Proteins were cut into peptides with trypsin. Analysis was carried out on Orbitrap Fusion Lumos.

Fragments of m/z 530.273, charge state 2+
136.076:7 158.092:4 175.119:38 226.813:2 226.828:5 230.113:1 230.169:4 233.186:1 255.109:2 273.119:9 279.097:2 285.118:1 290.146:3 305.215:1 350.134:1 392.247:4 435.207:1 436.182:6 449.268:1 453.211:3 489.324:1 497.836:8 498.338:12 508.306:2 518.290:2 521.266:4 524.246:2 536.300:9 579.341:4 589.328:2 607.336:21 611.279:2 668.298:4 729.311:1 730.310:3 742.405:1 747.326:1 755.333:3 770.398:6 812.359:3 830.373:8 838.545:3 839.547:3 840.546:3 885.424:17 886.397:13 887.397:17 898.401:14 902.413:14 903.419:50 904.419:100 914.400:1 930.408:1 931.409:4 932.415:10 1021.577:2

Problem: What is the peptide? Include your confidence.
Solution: (+304.21)-SGSAYDR, probability 99%

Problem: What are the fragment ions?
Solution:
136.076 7 imm Y
158.092 4 y1-NH3+
175.119 38 y1+
226.813 2 ?
226.828 5 ?
230.113 1 ?
230.169 4 ?
233.186 1 ?
255.109 2 ?
273.119 9 y2-NH3+
279.097 2 ?
285.118 1 ?
290.146 3 y2+
305.215 1 tag ion
350.134 1 int(AYD)
392.247 4 b1+
435.207 1 ?
436.182 6 y3-NH3+
449.268 1 b2+
453.211 3 y3+
489.324 1 ?
497.836 8 ?
498.338 12 ?
508.306 2 a3+
518.290 2 b3-H2O+
521.266 4 precursor-H2O++
524.246 2 y4+
536.300 9 b3+
579.341 4 a4+
589.328 2 b4-H2O+
607.336 21 b4+
611.279 2 y5+
668.298 4 y6+
729.311 1 ?
730.310 3 ?
742.405 1 a5+
747.326 1 ?
755.333 3 ?
770.398 6 b5+
812.359 3 ?
830.373 8 ?
838.545 3 ?
839.547 3 ?
840.546 3 ?
885.424 17 b6+
886.397 13 ?
887.397 17 ?
898.401 14 ?
902.413 14 ?
903.419 50 ?
904.419 100 ?
914.400 1 ?
930.408 1 ?
931.409 4 ?
932.415 10 ?
1021.577 2 ?

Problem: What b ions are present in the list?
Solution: b1, b2, b3, b4, b5 and b6.

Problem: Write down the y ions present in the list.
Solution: y1, y2, y3, y4, y5 and y6.